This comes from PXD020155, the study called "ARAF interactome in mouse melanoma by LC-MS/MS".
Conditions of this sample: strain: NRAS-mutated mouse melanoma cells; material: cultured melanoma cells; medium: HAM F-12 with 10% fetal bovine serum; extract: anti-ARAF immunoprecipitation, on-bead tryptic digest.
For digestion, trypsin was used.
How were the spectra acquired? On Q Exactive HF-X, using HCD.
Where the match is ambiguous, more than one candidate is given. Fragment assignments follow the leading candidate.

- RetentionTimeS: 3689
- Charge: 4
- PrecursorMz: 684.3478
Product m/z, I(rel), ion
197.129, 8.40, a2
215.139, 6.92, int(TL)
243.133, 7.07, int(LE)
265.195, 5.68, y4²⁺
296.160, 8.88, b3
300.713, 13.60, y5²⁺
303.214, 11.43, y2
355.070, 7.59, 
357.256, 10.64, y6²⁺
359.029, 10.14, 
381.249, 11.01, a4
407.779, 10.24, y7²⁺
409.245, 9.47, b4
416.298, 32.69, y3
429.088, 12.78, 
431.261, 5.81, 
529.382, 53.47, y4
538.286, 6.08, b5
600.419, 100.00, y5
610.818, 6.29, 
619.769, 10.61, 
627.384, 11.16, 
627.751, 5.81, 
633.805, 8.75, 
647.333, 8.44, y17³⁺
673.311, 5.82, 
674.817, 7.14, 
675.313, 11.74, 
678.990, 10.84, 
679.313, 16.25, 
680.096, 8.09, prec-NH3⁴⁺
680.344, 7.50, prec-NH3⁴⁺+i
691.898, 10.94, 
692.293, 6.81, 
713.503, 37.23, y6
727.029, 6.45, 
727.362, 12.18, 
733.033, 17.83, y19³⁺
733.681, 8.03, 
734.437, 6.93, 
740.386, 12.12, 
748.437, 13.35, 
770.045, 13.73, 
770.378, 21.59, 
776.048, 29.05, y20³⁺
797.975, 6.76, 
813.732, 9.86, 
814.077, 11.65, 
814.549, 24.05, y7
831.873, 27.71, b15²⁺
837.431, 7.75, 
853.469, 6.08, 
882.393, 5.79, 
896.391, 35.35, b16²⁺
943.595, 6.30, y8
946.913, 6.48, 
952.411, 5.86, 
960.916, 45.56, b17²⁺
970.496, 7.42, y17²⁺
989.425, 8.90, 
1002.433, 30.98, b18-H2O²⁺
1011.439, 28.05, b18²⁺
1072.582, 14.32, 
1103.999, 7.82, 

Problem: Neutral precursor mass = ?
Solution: M = (m/z − 1.00728) × 4 = 2733.362 Da.

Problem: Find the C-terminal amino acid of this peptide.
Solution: R = arginine.

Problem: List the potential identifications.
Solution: (-17.03)-QLALEEQHEREGSGDEETLALLKR - firm

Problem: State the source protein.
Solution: HECT domain E3 ubiquitin protein ligase 4 (Hectd4, E9Q2E4), residues 109 to 132.

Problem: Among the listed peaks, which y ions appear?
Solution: y2, y3, y4, y5, y6, y7, y8, y17, y19 and y20.